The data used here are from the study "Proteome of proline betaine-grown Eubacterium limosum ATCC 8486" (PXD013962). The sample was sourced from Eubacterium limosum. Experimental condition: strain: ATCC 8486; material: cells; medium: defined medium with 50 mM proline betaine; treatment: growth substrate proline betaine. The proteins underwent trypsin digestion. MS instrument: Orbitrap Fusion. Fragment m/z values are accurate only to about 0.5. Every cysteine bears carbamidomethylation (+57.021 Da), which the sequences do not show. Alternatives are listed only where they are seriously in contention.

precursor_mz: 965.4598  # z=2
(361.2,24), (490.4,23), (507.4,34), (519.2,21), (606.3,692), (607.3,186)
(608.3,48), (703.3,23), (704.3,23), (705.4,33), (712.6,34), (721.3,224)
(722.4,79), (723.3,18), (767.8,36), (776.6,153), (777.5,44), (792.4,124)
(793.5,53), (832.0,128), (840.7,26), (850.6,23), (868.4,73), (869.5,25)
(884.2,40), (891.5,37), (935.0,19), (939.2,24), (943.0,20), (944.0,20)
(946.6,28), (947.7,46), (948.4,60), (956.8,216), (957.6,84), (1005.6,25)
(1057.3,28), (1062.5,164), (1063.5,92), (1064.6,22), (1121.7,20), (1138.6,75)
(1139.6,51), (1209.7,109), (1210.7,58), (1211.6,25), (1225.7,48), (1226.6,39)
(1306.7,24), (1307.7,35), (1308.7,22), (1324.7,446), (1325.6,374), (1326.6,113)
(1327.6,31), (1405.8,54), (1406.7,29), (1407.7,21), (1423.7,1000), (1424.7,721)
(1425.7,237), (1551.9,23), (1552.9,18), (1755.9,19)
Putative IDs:
1. YSQKPTYGNVAN[Deamidated]SMNVR - 99%
Mods: deamidation on N12 | Elemental formula: C82H128N24O28S | Mass error: -0.0 ppm | Intensity explained: 80% | Cleavages seen: 12 of 16 | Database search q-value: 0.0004 | Organism: Eubacterium limosum | Observed mass: 1928.905 Da
Peaks accounted for:
ion	m/z
y4	519.2
y5	606.3
y6	721.3
y7	792.4
y8	891.5
y9	1005.6
y10	1062.5
y11	1225.7
y12	1326.6
y13	1423.7
y14	1551.9
y14 2+	776.6
b4	507.4
b6	705.4
b7	868.4
b10	1138.6
b11	1209.7
b12	1324.7
b16	1755.9
y6-NH3	704.3
y13-H2O	1405.8
b3-H2O	361.2
b4-NH3	490.4
b7-H2O	850.6
b12-H2O	1306.7
b12-NH3	1307.7
y5 M+1	607.3
y6 M+1	722.4
y7 M+1	793.5
b7 M+1	869.5
y10 M+1	1063.5
b10 M+1	1139.6
b11 M+1	1210.7
y11 M+1	1226.6
b12 M+1	1325.6
y12 M+1	1327.6
y13 M+1	1424.7
y14 M+1	1552.9